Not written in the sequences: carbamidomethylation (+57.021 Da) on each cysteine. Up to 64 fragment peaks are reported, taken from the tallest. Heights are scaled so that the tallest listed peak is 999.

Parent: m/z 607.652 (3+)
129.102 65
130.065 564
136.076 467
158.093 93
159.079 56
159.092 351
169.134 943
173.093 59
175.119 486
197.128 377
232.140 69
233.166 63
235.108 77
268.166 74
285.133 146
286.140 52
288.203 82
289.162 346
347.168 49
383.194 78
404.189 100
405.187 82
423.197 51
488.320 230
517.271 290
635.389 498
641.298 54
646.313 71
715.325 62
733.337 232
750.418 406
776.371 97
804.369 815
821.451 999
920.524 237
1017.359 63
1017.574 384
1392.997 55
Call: FHGLDYAPVADFSLLR - 99%
Mods: none
Molecular formula: C86H125N21O23
Calculated monoisotopic mass: 1819.9257 Da
Matched intensity: 75%
Bond coverage: 10 of 15
Order taken from the database: F1-H2, G3-Y6, S13-L14
Peak annotations: 136.076 (imm(Y)); 158.093 (y1-NH3); 169.134 (PV-CO internal); 175.119 (y1); 197.128 (PV internal); 235.108 (YA internal); 268.166 (APV internal); 285.133 (b2); 286.140 (GLD internal); 288.203 (y2); 383.194 (PVAD internal); 423.197 (HGLD internal); 488.320 (y4); 635.389 (y5); 715.325 (b6-H2O); 733.337 (b6); 750.418 (y6); 776.371 (a7); 804.369 (b7); 821.451 (y7); 920.524 (y8); 1017.574 (y9)

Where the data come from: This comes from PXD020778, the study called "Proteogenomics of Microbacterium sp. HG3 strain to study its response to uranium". Species of origin: Microbacterium sp. Experimental condition: strain: HG3. Cleaved with trypsin. Recorded on Q Exactive HF.